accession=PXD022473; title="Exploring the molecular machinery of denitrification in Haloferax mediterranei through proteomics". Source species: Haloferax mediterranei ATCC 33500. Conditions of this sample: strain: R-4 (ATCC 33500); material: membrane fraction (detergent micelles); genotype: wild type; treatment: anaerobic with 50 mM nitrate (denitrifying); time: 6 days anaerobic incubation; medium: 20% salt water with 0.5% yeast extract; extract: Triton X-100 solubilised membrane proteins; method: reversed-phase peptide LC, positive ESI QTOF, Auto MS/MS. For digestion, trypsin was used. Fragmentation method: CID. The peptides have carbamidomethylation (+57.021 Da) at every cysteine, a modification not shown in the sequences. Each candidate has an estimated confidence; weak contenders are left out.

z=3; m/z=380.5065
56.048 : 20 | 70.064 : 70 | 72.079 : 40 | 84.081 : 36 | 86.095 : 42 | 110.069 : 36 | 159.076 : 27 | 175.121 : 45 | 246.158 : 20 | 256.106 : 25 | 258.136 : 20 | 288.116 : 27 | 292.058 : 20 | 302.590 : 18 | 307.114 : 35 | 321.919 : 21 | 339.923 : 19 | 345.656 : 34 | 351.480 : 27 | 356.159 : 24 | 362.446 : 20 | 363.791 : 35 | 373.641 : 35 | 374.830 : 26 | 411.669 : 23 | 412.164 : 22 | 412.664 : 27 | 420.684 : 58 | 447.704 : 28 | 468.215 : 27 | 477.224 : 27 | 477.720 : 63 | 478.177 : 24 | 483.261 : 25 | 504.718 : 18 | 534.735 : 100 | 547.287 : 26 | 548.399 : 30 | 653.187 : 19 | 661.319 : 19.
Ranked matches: {"ADIEQQIER with a calcium ion in place of two protons (+37.947 Da); the site is not settled": "55%", "something unlisted": "45%"}
Observed mass: 1138.498 Da
Peak assignments: 86.095: immonium L/I, 159.076: a2, 175.121: y1, 374.830: precursor-NH3^3+, 411.669: y6-H2O^2+, 412.164: y6-NH3^2+, 420.684: y6^2+, 468.215: y7-H2O^2+, 477.224: y7^2+, 534.735: y8^2+